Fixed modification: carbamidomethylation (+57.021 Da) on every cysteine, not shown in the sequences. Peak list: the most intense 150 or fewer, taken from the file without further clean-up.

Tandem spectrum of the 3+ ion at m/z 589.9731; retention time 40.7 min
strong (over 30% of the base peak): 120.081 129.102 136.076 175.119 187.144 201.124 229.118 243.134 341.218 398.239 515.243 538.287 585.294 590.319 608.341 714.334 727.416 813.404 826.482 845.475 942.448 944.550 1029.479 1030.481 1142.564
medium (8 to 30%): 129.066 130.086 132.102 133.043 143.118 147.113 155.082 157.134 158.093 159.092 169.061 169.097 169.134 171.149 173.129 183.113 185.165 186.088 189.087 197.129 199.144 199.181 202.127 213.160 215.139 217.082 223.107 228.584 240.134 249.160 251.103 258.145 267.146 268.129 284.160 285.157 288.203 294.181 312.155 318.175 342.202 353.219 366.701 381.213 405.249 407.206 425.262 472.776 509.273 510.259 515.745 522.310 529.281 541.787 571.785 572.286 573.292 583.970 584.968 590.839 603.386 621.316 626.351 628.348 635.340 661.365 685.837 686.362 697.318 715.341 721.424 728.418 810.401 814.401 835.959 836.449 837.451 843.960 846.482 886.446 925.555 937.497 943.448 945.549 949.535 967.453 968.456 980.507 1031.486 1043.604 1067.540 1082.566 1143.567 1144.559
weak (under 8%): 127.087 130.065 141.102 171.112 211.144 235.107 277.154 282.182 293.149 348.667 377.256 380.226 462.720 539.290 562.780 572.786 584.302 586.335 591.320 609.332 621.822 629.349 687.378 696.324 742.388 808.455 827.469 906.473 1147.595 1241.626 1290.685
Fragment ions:
175.119: y1
288.203: y2
425.262: y3
585.294: y4
293.149: y4²⁺
714.334: y5
813.404: y6
407.206: y6²⁺
942.448: y7
1029.479: y8
515.243: y8²⁺
1142.564: y9
571.785: y9²⁺
1241.626: y10
621.316: y10²⁺
685.837: y11²⁺
742.388: y12²⁺
186.088: b2
285.157: b3
398.239: b4
626.351: b6
696.324: y5-H2O
348.667: y5-H2O²⁺
462.720: y7-H2O²⁺
562.780: y9-H2O²⁺
169.061: b2-NH3
267.146: b3-H2O
268.129: b3-NH3
380.226: b4-H2O
381.213: b4-NH3
509.273: b5-H2O
510.259: b5-NH3
608.341: b6-H2O
721.424: b7-H2O
808.455: b8-H2O
937.497: b9-H2O
158.093: a2
583.970: p-H2O³⁺
342.202: VLE internal
133.043: Imm-C(cam)
515.745: y8²⁺+i
572.286: y9²⁺+i
572.786: y9²⁺+2i
573.292: y9²⁺+3i
584.302: p-H2O³⁺+i
621.822: y10²⁺+i
715.341: y5+i
814.401: y6+i
943.448: y7+i
1030.481: y8+i
1031.486: y8+2i
1143.567: y9+i
Likeliest peptide: QGVLEVLSEVECHLR
Confidence in the match: 0.99
Modifications: only the fixed ones | Formula: C75H126N22O25S | Bonds covered: 13 of 14 | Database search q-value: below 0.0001 | From protein: Nephrocystin-4 (NPHP4, O75161) | Organism: Homo sapiens | Neutral mass: 1766.897 Da | Order taken from the database: Q1-G2
Another precursor seems to contribute: TPLEPPPIVVVVMGPPK, charge 3, m/z 590.68; its peaks: y1 147.113, y3 341.218, y5 529.281, b5 538.287, y6 628.348, b6 635.340, y7 727.416, y8 826.482, b8 845.475, y9 925.555, b9 944.550

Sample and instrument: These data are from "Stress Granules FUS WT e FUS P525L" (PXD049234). Organism of origin: Homo sapiens. The sample: material: stress granule immunoprecipitate; genotype: FUS P525L; treatment: anti-GFP pull-down (GFP-G3BP1); stress: sodium arsenite 0.5 mM. The peptides come from proteins digested with trypsin. Spectra were recorded on Orbitrap Exploris 480 using HCD fragmentation.